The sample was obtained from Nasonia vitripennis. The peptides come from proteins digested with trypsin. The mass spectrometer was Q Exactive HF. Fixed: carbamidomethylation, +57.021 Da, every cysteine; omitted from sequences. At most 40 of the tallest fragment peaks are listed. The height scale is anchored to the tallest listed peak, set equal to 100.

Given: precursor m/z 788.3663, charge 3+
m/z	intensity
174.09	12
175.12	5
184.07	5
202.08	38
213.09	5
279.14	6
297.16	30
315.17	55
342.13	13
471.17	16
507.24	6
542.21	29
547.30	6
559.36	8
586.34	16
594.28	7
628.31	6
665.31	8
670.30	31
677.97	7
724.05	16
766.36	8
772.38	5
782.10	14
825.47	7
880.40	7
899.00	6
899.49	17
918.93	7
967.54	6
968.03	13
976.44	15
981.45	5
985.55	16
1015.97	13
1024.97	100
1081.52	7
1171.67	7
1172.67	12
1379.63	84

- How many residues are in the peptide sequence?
  Number of residues: 23.

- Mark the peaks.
  * 507.24 = y5
* 594.28 = y6
* 665.31 = y7
* 766.36 = y8
* 880.40 = y9
* 981.45 = y10
* 1379.63 = y14
* 918.93 = y18++
* 976.44 = y19++
* 1024.97 = y20++
* 202.08 = b2
* 315.17 = b3
* 1081.52 = b10
* 1015.97 = y20-H2O++
* 184.07 = b2-H2O
* 297.16 = b3-H2O
* 174.09 = a2
* 213.09 = PD internal
* 342.13 = PDE internal
* 471.17 = PDEE internal
* 542.21 = PDEEA internal
* 670.30 = PDEEAK internal

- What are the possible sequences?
  NSLPDEEAKPATETNTASSGTDK
Chance of being right: 0.99